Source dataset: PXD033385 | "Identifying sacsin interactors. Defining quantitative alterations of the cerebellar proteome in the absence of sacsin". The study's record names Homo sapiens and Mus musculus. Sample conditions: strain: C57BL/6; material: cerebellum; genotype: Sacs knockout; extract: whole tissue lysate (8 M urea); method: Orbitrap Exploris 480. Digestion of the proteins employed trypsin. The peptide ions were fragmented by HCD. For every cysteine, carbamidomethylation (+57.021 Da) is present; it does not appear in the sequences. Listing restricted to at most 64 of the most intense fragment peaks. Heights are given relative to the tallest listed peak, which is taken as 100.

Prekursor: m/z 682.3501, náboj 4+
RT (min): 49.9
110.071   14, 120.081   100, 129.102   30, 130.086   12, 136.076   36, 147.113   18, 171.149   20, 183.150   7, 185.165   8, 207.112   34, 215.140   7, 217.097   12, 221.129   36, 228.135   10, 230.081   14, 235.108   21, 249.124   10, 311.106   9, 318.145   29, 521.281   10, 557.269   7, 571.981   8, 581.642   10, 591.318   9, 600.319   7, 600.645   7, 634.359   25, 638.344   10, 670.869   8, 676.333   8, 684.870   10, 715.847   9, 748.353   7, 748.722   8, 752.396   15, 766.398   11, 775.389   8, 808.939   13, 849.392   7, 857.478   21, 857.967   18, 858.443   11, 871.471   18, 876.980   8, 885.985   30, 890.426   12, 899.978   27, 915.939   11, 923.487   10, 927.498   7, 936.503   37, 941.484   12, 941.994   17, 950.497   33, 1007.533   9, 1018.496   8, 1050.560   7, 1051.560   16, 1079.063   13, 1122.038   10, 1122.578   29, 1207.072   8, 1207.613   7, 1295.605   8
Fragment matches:
y1 147.113
y12 2+ 670.869
y13 2+ 752.396
y14 2+ 808.939
y15 2+ 857.478
y15 3+ 571.981
y16 2+ 885.985
y17 2+ 936.503
y19 2+ 1050.560
y20 2+ 1079.063
y21 2+ 1122.578
y21 3+ 748.722
b2 235.108
y1-H2O 129.102
y1-NH3 130.086
y16-H2O 2+ 876.980
y17-H2O 2+ 927.498
b2-H2O 217.097
b3-H2O 318.145
a2 207.112
IT internal 215.140
TF-CO internal 221.129
TF internal 249.124
imm. H 110.071
imm. F 120.081
imm. Y 136.076
Proposed sequence: FSTFSGS[Formyl]ITGPLYTHRQPSVTISSK (prob. 25%); else FSTFSGSIT[Formyl]GPLYTHRQPSVTISSK (prob. 5%)
Localization is not certain.
Neutral mass: 2725.371 Da